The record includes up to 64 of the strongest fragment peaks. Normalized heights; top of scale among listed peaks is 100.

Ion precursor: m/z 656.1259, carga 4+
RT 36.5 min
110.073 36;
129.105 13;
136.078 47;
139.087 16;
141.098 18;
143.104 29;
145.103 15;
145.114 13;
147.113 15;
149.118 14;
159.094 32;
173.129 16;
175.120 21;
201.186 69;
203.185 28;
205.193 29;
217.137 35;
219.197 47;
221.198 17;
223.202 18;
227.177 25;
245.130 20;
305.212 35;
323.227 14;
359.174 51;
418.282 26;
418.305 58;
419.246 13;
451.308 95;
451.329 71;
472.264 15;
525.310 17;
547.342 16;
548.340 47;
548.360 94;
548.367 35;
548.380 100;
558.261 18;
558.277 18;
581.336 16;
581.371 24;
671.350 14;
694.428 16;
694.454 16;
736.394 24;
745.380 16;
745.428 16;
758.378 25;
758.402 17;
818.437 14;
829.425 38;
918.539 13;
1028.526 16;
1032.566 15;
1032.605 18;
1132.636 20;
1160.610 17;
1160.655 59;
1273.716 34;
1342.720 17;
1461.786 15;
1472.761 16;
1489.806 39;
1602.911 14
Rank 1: [iTRAQ8plex]-LYLSHNQLSEIPFNLPK[iTRAQ8plex]
Match confidence: very strong
Modified residues: an iTRAQ 8-plex tag on the N-terminus and an iTRAQ 8-plex tag on K17
Chemical formula: C108[13C]14H193N29[15N]2O32
Theoretical neutral mass: 2620.4838 Da
Share of listed intensity explained: 32%
Cleavages seen: 11 of 16
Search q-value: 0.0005
Observed mass: 2620.474 Da
Identified fragments: y1 = 451.329, y2 = 548.367, b1 = 418.305, b2 = 581.371, b3 = 694.454, b5 = 918.539, b6 = 1032.566, b7 = 1160.655, b8 = 1273.716, b10 = 1489.806, b11 = 1602.911, b9-H2O = 1342.720, b10-NH3 = 1472.761, b10-H2O(2+) = 736.394, int. PFN = 359.174, int. IPFN = 472.264, imm H = 110.073, imm Y = 136.078

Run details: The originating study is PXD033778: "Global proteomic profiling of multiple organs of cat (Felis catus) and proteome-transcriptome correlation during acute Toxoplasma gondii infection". Source species: Felis catus. Conditions of this sample: time: 7 days post-infection. The protease used was trypsin. Instrument used: TripleTOF 5600.